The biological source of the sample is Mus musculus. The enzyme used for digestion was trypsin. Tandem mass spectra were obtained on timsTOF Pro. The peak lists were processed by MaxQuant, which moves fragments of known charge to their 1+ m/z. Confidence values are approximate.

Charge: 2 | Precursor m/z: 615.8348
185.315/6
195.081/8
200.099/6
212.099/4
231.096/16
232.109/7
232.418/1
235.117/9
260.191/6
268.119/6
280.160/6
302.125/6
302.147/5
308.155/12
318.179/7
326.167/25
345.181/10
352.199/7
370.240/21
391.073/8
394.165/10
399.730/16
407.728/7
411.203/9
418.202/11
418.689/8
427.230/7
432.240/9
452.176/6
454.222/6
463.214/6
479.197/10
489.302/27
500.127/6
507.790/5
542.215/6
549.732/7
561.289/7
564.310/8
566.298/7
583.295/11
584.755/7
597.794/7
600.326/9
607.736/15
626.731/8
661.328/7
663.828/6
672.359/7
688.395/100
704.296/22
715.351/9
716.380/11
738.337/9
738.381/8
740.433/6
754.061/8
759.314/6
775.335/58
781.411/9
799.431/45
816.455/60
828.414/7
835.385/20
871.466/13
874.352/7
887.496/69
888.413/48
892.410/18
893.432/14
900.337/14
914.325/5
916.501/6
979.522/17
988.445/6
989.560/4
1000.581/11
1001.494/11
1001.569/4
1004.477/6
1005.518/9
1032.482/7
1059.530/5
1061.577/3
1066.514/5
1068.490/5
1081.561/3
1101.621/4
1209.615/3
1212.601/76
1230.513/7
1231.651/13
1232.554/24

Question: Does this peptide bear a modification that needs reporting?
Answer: Nope.

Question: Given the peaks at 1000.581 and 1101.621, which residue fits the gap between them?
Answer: Observed difference: 101.040. Matching residue: threonine (T). Residue mass: 101.048.

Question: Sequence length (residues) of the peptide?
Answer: Residues: 11.

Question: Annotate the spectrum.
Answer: 231.096 (b2); 326.167 (b3-H2O); 399.730 (y7-H2O++); 489.302 (y4); 600.326 (y5-NH3); 688.395 (y6); 799.431 (y7-NH3); 816.455 (y7); 887.496 (y8); 1000.581 (y9); 1101.621 (y10)

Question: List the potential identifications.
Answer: ETLAQAQTQLK (99%)

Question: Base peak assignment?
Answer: The signal at m/z 688.395 is annotated y6: the last 6 residues (AQTQLK), charge 1+.

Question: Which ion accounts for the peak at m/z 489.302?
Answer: At m/z 489.302: y4, corresponding to the last 4 residues (TQLK), charge 1+.